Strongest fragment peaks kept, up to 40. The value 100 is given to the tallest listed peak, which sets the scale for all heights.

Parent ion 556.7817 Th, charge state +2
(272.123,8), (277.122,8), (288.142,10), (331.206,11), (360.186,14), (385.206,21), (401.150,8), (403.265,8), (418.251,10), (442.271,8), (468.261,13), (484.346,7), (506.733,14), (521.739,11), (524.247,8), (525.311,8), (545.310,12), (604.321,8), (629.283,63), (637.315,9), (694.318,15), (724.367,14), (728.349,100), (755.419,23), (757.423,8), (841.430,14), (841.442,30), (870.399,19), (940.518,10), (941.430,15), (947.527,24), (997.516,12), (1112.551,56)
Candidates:
  DGVIVC[Carbamidomethyl]HGVR[Deamidated]: toss-up
Measured neutral mass: 1111.549 Da
Identified fragments: 272.12 [b3], 385.21 [b4], 629.28 [y5], 728.35 [y6], 841.43 [y7], 997.52 [y9], 1112.55 [parent]

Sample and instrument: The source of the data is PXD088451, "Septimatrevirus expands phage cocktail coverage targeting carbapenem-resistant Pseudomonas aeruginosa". The digestion used trypsin. The mass spectrometer was timsTOF HT.